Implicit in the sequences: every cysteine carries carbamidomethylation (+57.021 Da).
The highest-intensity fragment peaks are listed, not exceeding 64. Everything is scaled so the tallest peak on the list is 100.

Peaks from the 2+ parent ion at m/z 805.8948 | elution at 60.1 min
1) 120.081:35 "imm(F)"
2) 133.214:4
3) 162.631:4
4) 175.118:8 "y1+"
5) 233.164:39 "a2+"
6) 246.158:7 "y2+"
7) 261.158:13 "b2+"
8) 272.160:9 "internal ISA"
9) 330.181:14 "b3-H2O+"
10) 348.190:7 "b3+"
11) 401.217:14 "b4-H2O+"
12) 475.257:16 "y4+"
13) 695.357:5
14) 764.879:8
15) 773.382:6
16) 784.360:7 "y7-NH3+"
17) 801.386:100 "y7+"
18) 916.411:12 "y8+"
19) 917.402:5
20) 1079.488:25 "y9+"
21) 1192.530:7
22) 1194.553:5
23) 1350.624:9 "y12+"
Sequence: FISAIYDPNDQTAR - 35% or FISALYDPNDQTAR - 30% or FLSAIYDPNDQTAR - 30%

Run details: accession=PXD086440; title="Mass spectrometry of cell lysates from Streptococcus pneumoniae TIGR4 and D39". The study covers Streptococcus pneumoniae TIGR4 and Streptococcus pneumoniae D39. Sample details: strain: TIGR4; genotype: wild type; material: cell lysate; extract: size-exclusion fractions 4-5, >10 kDa, SDS-PAGE band. Digestion of the proteins employed trypsin. The mass spectrometer used for acquisition was Q Exactive HF.